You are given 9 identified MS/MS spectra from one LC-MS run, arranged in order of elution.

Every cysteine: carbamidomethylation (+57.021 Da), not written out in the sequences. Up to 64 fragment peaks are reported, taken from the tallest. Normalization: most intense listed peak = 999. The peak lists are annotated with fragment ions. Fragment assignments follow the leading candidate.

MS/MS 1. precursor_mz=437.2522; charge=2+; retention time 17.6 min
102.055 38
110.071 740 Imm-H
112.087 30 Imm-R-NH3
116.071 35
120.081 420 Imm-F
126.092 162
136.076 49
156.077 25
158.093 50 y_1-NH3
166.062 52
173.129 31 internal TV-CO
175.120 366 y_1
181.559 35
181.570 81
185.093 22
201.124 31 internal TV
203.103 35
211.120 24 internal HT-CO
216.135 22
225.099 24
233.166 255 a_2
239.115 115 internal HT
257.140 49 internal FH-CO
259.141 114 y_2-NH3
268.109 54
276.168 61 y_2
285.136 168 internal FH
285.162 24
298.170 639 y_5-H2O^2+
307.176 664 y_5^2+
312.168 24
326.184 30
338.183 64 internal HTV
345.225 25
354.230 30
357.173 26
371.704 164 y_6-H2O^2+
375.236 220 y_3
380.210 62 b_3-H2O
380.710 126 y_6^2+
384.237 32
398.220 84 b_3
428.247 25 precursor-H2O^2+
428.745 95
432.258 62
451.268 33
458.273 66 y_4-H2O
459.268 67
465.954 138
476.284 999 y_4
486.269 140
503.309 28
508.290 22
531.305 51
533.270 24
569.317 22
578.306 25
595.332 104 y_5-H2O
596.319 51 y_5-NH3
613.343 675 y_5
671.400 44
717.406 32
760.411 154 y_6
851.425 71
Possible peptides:
1. LFHTVTR (confidence 0.99)
Modified residues: none
Protein: Dolichyl-phosphate-mannose--protein mannosyltransferase 1 (PMT1, P33775)
Residues whose order the peaks leave open: none

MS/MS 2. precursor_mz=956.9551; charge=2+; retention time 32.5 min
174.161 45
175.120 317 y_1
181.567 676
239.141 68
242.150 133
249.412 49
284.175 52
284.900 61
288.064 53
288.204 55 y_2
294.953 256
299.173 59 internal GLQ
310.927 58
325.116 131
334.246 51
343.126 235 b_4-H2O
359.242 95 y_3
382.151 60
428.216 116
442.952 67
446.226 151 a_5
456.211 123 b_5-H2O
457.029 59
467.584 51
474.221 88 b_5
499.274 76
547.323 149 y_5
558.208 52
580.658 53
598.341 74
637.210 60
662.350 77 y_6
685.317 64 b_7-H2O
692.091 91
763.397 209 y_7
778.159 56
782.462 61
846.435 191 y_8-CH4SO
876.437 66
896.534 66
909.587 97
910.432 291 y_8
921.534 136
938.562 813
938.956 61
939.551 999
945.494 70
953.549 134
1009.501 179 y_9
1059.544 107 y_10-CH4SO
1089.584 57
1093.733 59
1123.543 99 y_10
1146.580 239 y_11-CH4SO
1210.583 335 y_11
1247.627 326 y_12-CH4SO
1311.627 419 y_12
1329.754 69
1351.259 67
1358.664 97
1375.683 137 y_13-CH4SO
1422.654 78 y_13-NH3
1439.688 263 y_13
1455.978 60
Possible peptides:
1. ESSGLQTSNVM(+15.99)TDSTAIR (confidence 0.99)
Modified residues: oxidation on M11
Protein: Carboxypeptidase Y-deficient protein 8 (PEP8, P40335)
Residues whose order the peaks leave open: E1-L5, S14-T15

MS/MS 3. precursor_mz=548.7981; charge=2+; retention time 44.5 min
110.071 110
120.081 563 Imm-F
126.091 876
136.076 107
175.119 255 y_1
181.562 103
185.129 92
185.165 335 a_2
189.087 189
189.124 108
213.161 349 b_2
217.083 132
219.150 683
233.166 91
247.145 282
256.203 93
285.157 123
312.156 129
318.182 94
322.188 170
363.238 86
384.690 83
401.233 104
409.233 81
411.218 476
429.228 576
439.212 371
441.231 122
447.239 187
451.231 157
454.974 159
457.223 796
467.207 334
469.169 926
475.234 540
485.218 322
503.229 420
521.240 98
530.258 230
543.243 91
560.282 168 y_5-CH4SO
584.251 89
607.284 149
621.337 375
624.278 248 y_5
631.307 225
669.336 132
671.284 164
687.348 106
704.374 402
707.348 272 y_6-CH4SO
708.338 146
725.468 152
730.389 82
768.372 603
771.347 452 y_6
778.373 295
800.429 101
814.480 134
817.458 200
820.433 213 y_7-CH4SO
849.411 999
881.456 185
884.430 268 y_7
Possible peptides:
1. VLIFSQM(+15.99)SR (confidence 0.90)
Modified residues: oxidation on M7
Residues whose order the peaks leave open: V1-L2, S5-S8
Probable co-eluting peptide: ATIHTYLATSDM(+15.99)FR, charge 3, m/z 548.27; its peaks: y_2 322.188, y_4 584.251, y_5 671.284, b_6 687.348, b_7 800.429

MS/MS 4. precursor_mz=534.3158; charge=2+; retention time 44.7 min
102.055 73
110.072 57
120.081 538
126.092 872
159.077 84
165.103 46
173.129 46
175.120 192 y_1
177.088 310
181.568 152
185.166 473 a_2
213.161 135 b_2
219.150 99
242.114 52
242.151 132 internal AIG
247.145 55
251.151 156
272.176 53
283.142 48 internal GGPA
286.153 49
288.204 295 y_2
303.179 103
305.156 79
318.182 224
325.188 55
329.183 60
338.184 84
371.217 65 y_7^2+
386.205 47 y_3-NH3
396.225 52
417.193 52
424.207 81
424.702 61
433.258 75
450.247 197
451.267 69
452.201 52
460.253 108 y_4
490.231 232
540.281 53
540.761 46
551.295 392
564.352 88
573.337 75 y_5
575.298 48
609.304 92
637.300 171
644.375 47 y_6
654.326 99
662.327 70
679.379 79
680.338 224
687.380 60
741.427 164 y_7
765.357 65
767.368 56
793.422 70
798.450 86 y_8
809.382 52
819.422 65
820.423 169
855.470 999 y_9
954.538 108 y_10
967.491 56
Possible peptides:
1. IVGGPAIGDIR (confidence 0.99)
Modified residues: none
Protein: Uncharacterized protein YNL011C (YNL011C, P53980)
Residues whose order the peaks leave open: G8-D9

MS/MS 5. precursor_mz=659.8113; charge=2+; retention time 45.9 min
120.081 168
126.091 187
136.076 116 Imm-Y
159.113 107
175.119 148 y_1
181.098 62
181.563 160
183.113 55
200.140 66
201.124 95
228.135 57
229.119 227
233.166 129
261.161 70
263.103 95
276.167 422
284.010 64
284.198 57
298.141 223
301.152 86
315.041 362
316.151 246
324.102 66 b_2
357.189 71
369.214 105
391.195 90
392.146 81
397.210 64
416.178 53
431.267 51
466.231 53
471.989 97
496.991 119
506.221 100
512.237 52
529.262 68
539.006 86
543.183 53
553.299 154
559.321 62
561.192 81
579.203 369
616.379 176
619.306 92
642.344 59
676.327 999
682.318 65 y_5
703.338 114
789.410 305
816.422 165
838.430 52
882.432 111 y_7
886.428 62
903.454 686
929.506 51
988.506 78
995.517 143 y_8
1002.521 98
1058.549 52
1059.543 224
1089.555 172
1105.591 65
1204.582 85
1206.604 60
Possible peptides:
1. YCLSLYESQR (confidence 0.90)
Modified residues: only the fixed ones
Protein: Flavin adenine dinucleotide synthase (FAD1, P38913)
Residues whose order the peaks leave open: Y1-C2, S4-L5, Y6-Q9

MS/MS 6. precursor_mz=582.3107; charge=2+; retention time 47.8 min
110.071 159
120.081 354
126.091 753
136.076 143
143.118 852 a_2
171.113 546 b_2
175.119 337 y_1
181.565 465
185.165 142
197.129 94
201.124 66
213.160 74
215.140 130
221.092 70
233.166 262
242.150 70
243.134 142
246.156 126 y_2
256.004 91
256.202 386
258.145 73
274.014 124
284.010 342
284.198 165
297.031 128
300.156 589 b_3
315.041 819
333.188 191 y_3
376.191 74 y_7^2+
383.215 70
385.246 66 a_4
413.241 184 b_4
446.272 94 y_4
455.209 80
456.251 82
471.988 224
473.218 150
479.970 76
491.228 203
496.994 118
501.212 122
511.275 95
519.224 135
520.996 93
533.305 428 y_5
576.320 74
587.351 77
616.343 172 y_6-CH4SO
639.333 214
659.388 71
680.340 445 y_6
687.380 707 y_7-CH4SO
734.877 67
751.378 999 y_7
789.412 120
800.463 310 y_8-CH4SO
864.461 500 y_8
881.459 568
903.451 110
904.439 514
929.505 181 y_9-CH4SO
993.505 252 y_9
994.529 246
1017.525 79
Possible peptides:
1. GLEIAM(+15.99)SLSAR (confidence 0.99)
Modified residues: oxidation on M6
Protein: Methionine--tRNA ligase, cytoplasmic (MES1, P00958)
Residues whose order the peaks leave open: G1-L2

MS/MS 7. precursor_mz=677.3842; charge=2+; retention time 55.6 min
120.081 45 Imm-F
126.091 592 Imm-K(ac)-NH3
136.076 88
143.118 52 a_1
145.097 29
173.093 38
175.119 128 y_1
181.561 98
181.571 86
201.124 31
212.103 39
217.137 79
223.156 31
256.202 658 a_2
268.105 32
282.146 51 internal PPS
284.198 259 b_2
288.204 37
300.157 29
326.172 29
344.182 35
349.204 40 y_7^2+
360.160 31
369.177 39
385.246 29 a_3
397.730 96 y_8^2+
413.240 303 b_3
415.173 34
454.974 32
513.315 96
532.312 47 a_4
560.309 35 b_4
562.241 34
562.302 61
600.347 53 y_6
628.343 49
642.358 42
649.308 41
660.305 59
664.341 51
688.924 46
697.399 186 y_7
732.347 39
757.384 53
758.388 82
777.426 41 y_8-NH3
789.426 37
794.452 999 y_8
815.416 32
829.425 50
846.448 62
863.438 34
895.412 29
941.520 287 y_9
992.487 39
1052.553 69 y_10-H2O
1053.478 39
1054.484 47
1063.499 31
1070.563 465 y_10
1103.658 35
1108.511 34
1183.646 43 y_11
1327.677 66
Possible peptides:
1. K(+42.01)IEFPPPSVAAR (confidence 0.99)
Modified residues: acetylation on K1
Protein: 26S proteasome regulatory subunit 8 homolog (RPT6, Q01939)
Residues whose order the peaks leave open: P7-A11

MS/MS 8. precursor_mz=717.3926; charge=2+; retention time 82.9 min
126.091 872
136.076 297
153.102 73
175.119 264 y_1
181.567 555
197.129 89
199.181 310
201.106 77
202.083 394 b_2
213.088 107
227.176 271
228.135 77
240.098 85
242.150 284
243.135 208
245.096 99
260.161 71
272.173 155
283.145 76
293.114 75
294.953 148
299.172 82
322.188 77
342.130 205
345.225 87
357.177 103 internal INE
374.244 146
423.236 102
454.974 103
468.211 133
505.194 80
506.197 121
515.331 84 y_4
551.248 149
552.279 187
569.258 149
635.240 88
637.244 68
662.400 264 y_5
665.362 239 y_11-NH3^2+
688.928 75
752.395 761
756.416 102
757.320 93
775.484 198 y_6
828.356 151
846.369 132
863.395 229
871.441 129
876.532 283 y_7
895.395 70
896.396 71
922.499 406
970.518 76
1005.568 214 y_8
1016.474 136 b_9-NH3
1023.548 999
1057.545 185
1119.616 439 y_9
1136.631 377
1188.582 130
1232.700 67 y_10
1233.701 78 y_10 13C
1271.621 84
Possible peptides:
1. SNINETIFNILR (confidence 0.99)
Modified residues: none
Protein: Bud site selection protein 6 (BUD6, P41697)
Residues whose order the peaks leave open: S1-N2, N9-L11

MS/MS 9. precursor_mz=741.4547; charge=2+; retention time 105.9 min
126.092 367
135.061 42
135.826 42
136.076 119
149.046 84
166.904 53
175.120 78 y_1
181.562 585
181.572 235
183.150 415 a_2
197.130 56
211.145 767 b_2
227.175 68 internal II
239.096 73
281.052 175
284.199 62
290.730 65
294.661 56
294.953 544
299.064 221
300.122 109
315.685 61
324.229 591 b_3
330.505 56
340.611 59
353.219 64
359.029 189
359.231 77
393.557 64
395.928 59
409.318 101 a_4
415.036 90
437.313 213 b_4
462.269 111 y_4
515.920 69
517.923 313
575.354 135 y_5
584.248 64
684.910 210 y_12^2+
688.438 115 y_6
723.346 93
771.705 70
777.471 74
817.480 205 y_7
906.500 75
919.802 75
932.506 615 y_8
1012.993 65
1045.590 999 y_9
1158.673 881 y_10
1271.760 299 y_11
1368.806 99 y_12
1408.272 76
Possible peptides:
1. IPIIIDELISSLR (confidence 0.99)
Modified residues: none
Protein: Rho-GTPase-activating protein LRG1 (LRG1, P35688)
Residues whose order the peaks leave open: S10-L12

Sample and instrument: Origin (species): Saccharomyces cerevisiae. The digesting enzyme was trypsin. Setup: Orbitrap Eclipse, HCD.